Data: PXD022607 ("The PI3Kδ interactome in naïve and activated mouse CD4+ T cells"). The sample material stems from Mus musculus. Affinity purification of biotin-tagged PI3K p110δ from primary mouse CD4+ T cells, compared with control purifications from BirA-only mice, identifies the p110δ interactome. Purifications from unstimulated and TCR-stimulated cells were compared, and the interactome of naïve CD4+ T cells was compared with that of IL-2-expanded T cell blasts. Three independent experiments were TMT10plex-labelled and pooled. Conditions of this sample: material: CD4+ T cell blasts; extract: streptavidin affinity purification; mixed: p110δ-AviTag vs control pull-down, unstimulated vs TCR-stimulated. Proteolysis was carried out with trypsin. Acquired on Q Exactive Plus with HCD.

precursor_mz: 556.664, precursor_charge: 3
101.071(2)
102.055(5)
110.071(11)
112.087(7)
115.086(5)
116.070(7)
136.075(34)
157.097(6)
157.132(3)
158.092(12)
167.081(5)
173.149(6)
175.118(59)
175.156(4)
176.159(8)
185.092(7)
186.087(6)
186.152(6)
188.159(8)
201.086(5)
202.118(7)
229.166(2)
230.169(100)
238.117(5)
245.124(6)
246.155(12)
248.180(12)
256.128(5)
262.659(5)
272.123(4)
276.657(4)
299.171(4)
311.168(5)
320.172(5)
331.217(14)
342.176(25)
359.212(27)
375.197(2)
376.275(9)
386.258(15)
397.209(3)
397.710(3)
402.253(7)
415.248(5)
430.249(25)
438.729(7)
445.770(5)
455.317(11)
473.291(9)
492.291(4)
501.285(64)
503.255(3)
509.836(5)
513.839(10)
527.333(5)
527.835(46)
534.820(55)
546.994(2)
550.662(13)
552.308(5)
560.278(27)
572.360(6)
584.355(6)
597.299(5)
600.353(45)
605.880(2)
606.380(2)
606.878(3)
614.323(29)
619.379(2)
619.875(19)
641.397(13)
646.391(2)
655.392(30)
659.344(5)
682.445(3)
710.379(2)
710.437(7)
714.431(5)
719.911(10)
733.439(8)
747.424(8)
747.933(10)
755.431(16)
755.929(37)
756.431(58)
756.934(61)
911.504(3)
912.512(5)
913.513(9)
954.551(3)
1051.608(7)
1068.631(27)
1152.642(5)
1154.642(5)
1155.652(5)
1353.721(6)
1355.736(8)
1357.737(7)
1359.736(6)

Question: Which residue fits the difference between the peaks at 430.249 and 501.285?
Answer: The gap comes to 71.036. The residue that fits is alanine (A), residue mass 71.037.

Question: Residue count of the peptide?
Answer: Peptide length = 12 residues.

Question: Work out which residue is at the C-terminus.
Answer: It is arginine (R).

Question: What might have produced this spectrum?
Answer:
* (tmt)-EAAVPK(tmt)PSAPSR (confidence 99%)

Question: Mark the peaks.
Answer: 102.055 -> E immonium | 112.087 -> R-NH3 immonium | 157.097 -> int PS-CO | 158.092 -> y1-NH3 | 167.081 -> int PS-H2O | 175.118 -> y1 | 185.092 -> int PS | 230.169 -> intact tag | 238.117 -> int PSA-H2O | 245.124 -> y2-NH3 | 256.128 -> int PSA | 331.217 -> a1 | 342.176 -> y3-NH3 | 359.212 -> b1 | 402.253 -> a2 | 430.249 -> b2 | 455.317 -> int PK(tmt) | 473.291 -> a3 | 501.285 -> b3 | 527.835 -> b6 2+ | 534.820 -> y8 2+ | 550.662 -> p-H2O 3+ | 572.360 -> a4 | 584.355 -> y9 2+ | 597.299 -> y6-NH3 | 600.353 -> b4 | 614.323 -> y6 | 619.875 -> b8 2+ | 646.391 -> b9-H2O 2+ | 655.392 -> b9 2+ | 710.437 -> int PK(tmt)PSA | 954.551 -> y7-NH3 | 1051.608 -> y8-NH3 | 1068.631 -> y8

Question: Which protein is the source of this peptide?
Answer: 28S rRNA (cytosine-C(5))-methyltransferase (Nop2, Q922K7), residues 690 to 701.

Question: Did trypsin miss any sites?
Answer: No, none.

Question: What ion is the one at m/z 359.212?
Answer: The peak at m/z 359.212 is assigned to b1, which represents the first residue (E), charge 1+.